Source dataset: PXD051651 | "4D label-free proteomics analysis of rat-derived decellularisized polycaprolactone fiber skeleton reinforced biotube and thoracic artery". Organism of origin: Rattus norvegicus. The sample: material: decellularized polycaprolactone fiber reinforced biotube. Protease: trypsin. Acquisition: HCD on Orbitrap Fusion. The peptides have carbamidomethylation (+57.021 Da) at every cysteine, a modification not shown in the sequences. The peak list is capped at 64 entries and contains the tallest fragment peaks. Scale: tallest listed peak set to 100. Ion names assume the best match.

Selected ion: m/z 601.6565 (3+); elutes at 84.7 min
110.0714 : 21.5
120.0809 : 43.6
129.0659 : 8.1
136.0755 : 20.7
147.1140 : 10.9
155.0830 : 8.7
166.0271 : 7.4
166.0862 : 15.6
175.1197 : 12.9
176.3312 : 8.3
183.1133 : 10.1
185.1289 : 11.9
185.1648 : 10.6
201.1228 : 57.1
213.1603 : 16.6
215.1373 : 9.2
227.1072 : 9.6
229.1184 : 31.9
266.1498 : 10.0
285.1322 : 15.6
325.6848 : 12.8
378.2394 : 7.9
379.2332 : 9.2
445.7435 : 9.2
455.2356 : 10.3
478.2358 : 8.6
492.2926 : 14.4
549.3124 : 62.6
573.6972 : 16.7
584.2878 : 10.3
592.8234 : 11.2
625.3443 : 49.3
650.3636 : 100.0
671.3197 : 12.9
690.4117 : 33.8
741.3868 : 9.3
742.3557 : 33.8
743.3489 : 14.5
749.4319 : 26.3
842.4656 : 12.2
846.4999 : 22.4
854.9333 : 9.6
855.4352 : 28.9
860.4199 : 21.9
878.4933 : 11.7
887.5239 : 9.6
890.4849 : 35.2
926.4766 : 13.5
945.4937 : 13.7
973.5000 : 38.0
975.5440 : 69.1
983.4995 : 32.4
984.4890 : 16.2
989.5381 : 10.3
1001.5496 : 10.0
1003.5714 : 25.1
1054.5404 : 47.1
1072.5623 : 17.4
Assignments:
110.0714: immonium H
120.0809: immonium F
175.1197: y(1)
325.6848: y(6)++
492.2926: y(4)
549.3124: y(5)
650.3636: y(6)
671.3197: b(6)
741.3868: b(16)++
742.3557: b(7)
749.4319: y(7)
855.4352: b(8)
926.4766: b(9)
983.4995: b(10)
1054.5404: b(11)
Candidates:
  DALSHFAIAGAVTGGLFR, confident
Modified residues: none; Calculated mass: 1801.9475 Da; Precursor mass error: +0.1 ppm; Bonds covered: 11 of 17; Species: Rattus norvegicus